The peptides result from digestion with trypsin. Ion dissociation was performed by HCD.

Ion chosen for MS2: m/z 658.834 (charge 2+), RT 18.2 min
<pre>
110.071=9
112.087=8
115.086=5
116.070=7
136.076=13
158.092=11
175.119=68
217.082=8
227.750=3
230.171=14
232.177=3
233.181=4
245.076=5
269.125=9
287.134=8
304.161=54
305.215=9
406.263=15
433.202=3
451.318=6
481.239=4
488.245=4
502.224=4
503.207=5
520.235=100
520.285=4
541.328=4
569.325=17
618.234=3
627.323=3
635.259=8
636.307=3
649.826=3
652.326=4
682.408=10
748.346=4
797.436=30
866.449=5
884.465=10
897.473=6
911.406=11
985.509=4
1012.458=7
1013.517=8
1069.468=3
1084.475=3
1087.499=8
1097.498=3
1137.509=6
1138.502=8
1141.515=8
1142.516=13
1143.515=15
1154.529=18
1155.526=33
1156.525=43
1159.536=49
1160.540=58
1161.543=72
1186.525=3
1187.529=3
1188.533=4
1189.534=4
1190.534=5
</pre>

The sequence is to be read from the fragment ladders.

The precursor at m/z 658.834, charge 2+, has a neutral mass of 1315.653 Da.

The y ions, taken from the C-terminus, build up from water plus a proton (19.018):
y1 175.119: +156.101 = R
y2 304.161: +129.042 = E
y3 433.202: +129.041 = E
y4 520.235: +87.033 = S
y5 635.259: +115.024 = D
y6 748.346: +113.087 = L/I
y7 911.406: +163.060 = Y
Between the last y ion and the whole peptide (MH+): 405.25 = T with the terminal +304.21

Stepping through the b ions from the N-terminus, beginning from a proton (1.007):
b1 406.263: +405.256 = T with the terminal +304.21
b2 569.325: +163.062 = Y
b3 682.408: +113.083 = L/I
b4 797.436: +115.028 = D
b5 884.465: +87.029 = S
b6 1013.517: +129.052 = E
From: last b ion; to: whole peptide (MH+ - H2O); difference: 285.13 = maybe E + R, or V + W; order not shown

[+304.2071]-TYLDSEER is the matched peptide, and its calculated mass is 1315.658 Da. Note that the steps do not separate L from I.

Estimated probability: 99%
Peaks accounted for:
  112.09 Imm-R-NH3
  136.08 Imm-Y
  158.09 y1-NH3
  175.12 y1
  217.08 int SE
  287.13 y2-NH3
  304.16 y2
  305.22 whole tag
  406.26 b1
  433.20 y3
  502.22 y4-H2O
  503.21 y4-NH3
  520.24 y4
  541.33 a2
  569.33 b2
  618.23 y5-NH3
  635.26 y5
  649.83 precursor-H2O(2+)
  682.41 b3
  748.35 y6
  797.44 b4
  866.45 b5-H2O
  884.47 b5
  911.41 y7
  985.51 a6
  1013.52 b6